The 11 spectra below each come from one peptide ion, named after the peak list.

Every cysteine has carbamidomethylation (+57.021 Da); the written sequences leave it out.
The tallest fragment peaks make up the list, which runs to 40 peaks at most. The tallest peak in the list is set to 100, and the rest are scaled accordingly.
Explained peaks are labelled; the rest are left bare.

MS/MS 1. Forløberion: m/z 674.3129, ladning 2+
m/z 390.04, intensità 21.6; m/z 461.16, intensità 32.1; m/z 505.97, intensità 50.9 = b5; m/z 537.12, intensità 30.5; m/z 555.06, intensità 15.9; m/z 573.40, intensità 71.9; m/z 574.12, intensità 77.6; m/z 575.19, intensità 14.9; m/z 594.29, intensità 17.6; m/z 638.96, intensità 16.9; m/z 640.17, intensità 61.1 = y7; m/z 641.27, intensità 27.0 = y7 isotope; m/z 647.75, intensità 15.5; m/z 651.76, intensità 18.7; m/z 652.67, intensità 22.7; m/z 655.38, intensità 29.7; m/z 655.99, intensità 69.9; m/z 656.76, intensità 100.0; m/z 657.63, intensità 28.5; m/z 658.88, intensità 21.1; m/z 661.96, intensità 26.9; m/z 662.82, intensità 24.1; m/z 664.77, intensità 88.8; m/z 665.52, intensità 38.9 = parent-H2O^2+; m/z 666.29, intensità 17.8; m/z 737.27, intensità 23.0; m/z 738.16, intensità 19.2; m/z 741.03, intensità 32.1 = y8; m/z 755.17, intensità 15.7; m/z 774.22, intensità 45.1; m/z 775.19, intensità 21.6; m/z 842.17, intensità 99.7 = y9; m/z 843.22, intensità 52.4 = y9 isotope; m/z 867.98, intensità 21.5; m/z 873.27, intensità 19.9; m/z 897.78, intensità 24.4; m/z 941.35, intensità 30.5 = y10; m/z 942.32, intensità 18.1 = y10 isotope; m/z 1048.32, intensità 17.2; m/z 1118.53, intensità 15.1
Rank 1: DGSFVTTPVSHSGG 90%
Error: +0.7 ppm; Matched intensity: 29%; Taxon: Ceratopteris richardii; Measured neutral mass: 1346.611 Da; Order taken from the database: D1-F4, P8-G14

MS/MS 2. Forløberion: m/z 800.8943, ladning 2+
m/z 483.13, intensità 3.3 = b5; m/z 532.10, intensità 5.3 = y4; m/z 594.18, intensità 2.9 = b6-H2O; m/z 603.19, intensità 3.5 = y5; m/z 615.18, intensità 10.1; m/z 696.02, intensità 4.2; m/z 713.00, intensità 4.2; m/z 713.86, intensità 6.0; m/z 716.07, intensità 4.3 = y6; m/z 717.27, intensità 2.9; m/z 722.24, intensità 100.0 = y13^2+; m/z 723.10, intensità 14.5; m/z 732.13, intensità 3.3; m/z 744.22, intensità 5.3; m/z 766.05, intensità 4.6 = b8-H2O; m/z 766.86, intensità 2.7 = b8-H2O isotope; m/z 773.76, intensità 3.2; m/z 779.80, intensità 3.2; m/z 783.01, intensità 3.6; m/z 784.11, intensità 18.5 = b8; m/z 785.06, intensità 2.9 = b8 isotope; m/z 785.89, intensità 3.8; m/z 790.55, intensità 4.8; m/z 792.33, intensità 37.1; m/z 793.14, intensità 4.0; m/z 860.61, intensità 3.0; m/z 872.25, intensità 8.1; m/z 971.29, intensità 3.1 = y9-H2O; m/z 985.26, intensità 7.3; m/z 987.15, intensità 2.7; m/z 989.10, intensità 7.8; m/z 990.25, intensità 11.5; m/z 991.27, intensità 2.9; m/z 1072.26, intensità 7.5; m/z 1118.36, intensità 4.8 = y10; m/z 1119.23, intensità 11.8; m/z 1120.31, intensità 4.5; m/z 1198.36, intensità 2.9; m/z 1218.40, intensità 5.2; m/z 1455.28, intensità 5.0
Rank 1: GTPQVEGDTLAQEQK 99%
Error: +0.0 ppm; Matched intensity: 45%; Taxon: Ceratopteris richardii; Measured neutral mass: 1599.774 Da; Order taken from the database: G1-T2, P3-V5, E6-D8, Q12-K15

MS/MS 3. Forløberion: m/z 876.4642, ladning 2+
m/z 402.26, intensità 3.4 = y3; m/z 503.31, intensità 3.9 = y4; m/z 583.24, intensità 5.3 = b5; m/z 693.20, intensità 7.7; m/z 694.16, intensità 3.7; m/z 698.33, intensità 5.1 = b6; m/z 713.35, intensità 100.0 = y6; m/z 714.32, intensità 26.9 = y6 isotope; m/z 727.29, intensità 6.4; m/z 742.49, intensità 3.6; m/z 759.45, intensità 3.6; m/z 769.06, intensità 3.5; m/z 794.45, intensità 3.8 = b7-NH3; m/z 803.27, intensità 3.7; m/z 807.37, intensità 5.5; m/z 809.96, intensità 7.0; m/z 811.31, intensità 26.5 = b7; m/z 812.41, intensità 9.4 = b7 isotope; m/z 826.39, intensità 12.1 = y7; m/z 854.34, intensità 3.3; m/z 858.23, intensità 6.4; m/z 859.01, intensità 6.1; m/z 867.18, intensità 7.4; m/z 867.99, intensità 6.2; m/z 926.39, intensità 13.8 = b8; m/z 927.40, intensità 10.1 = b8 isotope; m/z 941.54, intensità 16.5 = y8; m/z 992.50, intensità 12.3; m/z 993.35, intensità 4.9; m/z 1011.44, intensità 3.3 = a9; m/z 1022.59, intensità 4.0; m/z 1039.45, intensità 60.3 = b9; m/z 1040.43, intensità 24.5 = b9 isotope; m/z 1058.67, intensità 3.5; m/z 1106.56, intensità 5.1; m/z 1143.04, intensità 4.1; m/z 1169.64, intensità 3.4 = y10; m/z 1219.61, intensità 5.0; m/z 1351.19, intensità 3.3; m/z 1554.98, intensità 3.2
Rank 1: [-17.0265]-QIQTEDIDIPLTQVR 99%
Error: +2.1 ppm; Matched intensity: 73%; Taxon: Ceratopteris richardii; Measured neutral mass: 1750.914 Da; Order taken from the database: Q1-E5, P10-L11, Q13-R15

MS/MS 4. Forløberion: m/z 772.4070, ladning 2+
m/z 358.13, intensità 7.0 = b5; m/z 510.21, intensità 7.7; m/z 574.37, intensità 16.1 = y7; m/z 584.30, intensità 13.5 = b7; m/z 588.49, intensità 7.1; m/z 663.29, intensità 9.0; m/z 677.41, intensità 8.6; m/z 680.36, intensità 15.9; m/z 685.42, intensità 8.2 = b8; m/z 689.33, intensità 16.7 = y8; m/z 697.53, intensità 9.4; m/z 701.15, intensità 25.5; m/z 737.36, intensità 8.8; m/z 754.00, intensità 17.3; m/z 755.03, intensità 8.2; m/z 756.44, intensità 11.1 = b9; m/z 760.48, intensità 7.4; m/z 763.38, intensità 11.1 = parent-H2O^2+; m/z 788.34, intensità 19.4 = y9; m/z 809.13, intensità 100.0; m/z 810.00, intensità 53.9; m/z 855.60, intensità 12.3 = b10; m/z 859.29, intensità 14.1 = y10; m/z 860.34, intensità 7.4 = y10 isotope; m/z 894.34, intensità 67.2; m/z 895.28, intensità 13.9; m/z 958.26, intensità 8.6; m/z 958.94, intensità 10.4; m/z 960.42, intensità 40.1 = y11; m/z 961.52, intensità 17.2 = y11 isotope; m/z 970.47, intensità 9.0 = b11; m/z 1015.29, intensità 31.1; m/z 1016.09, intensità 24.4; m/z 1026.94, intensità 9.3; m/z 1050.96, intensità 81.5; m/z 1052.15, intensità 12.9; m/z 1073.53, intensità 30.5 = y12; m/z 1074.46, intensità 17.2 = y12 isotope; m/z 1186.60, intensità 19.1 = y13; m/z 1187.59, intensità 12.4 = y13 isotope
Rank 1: SGGGVIITAVDGGGNAAK 90%
Error: -0.5 ppm; Matched intensity: 34%; Taxon: Ceratopteris richardii; Measured neutral mass: 1542.799 Da; Order taken from the database: S1-V5, G12-K18

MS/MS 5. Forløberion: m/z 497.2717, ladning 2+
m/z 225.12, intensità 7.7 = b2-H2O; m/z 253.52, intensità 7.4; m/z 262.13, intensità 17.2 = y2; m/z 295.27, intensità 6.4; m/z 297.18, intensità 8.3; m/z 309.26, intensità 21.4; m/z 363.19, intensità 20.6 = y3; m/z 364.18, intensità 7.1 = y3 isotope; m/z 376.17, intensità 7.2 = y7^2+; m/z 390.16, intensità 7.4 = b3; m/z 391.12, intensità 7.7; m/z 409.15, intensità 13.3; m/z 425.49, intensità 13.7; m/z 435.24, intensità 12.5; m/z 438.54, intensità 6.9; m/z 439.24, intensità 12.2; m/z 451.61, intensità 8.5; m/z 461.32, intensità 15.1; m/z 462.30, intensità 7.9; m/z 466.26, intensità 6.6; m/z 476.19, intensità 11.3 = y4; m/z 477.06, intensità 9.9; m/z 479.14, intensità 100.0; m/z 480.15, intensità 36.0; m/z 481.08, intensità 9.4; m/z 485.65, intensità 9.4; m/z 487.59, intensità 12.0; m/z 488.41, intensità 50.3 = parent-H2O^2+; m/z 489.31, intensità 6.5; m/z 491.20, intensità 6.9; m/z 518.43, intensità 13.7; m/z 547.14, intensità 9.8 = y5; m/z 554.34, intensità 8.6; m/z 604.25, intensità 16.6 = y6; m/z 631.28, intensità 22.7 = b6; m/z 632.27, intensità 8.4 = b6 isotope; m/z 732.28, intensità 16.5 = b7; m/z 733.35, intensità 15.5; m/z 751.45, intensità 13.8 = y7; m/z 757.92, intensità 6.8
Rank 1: [+42.0106]-SIFGAITSR 99%
Error: -0.2 ppm; Matched intensity: 36%; Taxon: Ceratopteris richardii; Measured neutral mass: 992.529 Da; Order taken from the database: S1-I2, S8-R9

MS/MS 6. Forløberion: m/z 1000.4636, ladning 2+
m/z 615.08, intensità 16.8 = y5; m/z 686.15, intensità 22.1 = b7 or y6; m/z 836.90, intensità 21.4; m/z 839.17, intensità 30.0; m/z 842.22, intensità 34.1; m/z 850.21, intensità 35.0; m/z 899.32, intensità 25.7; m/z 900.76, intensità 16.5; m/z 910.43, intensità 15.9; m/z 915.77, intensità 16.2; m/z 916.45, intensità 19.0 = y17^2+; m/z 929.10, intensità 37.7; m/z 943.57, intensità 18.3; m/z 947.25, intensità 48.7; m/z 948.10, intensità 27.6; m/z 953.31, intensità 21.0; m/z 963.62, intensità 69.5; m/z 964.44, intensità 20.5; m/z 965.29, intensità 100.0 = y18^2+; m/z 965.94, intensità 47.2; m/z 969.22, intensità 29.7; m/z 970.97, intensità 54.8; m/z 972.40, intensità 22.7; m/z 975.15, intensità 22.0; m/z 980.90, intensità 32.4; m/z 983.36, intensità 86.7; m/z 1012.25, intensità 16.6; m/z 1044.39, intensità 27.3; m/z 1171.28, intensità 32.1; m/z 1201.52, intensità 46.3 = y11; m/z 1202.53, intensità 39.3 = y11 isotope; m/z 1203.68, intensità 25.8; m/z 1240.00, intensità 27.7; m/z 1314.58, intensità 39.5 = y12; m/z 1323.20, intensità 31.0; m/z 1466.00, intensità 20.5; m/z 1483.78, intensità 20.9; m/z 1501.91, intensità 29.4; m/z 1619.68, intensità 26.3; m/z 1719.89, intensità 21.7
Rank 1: APTETGELSAEVEADNPNR 90%
Error: -0.2 ppm; Matched intensity: 22%; Taxon: Ceratopteris richardii; Measured neutral mass: 1998.913 Da; Order taken from the database: T3-E7, S9-A14, D15-R19

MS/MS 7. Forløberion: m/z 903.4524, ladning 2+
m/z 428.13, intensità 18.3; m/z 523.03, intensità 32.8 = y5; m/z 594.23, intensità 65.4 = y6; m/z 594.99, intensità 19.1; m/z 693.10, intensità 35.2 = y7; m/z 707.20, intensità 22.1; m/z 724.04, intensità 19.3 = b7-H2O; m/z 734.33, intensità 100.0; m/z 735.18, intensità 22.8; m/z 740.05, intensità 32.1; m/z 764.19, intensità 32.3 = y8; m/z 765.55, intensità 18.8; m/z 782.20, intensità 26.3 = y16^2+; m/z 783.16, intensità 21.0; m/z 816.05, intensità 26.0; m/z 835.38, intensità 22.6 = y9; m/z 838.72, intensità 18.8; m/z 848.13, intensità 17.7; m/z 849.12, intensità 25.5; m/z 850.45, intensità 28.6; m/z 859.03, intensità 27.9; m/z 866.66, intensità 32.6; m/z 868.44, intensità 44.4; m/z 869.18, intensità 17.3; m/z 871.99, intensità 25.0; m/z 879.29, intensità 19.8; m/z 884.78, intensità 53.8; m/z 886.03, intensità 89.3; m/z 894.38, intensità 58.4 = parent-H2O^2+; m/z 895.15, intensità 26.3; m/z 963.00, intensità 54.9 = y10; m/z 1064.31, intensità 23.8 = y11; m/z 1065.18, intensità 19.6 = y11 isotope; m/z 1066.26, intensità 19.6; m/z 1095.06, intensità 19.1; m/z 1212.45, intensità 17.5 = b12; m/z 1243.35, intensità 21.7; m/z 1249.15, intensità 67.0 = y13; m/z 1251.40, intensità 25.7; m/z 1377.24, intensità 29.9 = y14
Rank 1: LESVQGQTQAAVASSSSR 99%
Error: -0.7 ppm; Matched intensity: 39%; Taxon: Ceratopteris richardii; Measured neutral mass: 1804.890 Da; Order taken from the database: L1-E2, S3-V4, G6-Q7, S14-R18

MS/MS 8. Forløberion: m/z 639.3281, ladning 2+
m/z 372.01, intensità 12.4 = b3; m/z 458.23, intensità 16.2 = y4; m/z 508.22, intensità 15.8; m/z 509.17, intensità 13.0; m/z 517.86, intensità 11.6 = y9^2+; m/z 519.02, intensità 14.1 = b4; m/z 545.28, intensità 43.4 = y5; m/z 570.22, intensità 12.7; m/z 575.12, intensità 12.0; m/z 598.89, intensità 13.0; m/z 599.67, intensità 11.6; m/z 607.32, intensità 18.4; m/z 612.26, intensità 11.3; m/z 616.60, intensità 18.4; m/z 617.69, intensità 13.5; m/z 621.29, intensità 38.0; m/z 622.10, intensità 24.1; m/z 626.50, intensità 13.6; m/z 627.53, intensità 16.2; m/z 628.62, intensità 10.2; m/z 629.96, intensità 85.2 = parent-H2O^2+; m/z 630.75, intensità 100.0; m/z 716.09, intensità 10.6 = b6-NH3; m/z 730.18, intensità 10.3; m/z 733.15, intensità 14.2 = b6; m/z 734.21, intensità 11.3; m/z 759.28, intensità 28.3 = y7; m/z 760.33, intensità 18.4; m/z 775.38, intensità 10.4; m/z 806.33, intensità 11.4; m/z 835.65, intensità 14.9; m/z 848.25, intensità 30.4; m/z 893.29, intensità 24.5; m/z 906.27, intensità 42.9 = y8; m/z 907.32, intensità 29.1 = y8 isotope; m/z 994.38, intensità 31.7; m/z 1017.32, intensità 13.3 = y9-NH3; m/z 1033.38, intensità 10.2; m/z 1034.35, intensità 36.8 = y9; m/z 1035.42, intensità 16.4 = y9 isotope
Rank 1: NEQFDVSALVR 99%
Error: +0.4 ppm; Matched intensity: 42%; Taxon: Ceratopteris richardii; Measured neutral mass: 1276.642 Da; Order taken from the database: N1-E2, D5-V6, A8-R11

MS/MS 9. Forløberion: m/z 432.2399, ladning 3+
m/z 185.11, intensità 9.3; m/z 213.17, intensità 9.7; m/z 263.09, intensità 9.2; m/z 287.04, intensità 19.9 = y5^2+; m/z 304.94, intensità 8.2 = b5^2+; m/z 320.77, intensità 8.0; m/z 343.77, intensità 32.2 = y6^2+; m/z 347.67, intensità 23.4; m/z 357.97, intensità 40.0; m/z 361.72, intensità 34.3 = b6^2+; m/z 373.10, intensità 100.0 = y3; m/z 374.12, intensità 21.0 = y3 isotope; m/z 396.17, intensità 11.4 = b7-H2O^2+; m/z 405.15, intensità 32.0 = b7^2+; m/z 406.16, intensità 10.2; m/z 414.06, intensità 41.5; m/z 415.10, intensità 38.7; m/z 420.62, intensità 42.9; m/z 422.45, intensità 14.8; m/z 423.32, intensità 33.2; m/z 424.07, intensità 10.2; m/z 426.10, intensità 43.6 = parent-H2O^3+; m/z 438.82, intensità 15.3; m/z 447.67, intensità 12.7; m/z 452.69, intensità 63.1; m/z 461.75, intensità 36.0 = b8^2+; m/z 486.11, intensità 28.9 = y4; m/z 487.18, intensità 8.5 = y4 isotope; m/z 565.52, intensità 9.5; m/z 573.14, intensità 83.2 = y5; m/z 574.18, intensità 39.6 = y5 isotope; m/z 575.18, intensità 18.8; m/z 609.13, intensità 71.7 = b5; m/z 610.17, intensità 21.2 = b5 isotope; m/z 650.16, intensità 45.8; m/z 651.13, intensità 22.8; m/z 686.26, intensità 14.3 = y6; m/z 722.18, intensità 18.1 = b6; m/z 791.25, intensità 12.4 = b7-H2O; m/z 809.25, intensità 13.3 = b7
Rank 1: KFFGELSLPEK 99%
Error: +0.8 ppm; Matched intensity: 58%; Taxon: Ceratopteris richardii; Measured neutral mass: 1293.698 Da; Order taken from the database: K1-E5, P9-K11

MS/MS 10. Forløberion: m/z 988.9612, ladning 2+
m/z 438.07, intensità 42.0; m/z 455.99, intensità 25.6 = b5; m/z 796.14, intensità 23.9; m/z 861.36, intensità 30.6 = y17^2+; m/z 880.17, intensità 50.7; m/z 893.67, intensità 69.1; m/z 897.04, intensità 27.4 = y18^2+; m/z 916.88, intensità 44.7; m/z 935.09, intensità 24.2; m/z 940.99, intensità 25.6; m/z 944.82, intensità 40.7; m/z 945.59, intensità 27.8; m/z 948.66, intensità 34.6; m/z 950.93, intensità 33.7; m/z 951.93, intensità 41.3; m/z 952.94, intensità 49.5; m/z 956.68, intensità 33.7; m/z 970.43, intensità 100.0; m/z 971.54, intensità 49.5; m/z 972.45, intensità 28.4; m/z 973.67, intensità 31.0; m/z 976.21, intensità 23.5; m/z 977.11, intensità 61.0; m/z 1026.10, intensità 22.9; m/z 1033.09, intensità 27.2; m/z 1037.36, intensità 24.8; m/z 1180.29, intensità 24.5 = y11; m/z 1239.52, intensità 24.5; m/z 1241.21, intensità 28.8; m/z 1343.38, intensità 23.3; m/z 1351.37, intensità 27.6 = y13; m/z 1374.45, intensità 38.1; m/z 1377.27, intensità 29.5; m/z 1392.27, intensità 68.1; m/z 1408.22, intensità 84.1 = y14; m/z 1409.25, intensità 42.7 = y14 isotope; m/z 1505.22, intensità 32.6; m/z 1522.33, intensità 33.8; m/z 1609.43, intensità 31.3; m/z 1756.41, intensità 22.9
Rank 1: ALALSLGNGNDSNNEDTSGK 90%
Error: -0.2 ppm; Matched intensity: 17%; Taxon: Ceratopteris richardii; Measured neutral mass: 1975.908 Da; Order taken from the database: A1-L2, L4-S5, N8-G9, N10-K20

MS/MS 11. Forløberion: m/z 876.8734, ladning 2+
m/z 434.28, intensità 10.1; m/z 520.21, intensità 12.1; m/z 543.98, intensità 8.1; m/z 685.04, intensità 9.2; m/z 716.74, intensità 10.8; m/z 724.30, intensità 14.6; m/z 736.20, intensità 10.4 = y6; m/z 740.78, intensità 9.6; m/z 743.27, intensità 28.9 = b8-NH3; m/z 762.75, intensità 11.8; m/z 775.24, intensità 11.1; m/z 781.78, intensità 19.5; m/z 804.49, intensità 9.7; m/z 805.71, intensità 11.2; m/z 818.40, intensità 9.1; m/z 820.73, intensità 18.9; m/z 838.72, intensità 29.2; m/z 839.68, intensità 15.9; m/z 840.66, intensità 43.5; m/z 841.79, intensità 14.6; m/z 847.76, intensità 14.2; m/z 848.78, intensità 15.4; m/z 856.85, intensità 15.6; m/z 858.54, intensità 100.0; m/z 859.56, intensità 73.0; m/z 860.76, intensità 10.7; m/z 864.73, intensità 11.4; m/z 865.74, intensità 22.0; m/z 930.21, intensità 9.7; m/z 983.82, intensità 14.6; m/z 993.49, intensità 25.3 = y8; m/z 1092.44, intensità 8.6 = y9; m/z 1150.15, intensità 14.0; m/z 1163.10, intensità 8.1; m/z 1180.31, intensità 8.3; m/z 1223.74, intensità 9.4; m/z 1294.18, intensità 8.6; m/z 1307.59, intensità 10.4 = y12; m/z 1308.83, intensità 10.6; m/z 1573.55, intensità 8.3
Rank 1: TENTGASVQEDSPM[+15.9949]DR 90%
Error: +3.1 ppm; Matched intensity: 12%; Taxon: Ceratopteris richardii; Measured neutral mass: 1751.732 Da; Order taken from the database: T1-T4, G5-S7, Q9-E10, D11-R16

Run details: Sample origin: Ceratopteris richardii. Digested with trypsin. Instrument for these spectra: Orbitrap Fusion. Fragment tolerance: 0.5 m/z.